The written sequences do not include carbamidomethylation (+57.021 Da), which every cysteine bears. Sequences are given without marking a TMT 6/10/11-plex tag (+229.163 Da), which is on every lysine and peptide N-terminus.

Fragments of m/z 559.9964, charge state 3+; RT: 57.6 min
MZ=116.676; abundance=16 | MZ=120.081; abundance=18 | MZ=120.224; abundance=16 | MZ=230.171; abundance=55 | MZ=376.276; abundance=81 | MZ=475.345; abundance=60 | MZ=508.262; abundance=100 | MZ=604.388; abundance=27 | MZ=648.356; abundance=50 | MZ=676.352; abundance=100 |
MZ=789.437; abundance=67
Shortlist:
  YDPALITAEVK [high, 99%]
Theoretical neutral mass: 1676.9755 Da; Precursor error: -4.8 ppm; Explained intensity: 92%; Order taken from the database: Y1-D2, P3-A4, I6-A8
Peak assignments: 376.28 y1, 475.35 y2, 604.39 y3, 508.26 b2, 676.35 b4, 789.44 b5, 648.36 a4, 230.17 tag ion

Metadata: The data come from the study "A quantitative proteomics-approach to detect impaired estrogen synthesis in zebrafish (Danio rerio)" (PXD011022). The origin of the sample is Danio rerio. Digestion of the proteins employed trypsin. The measurements were made on Q Exactive.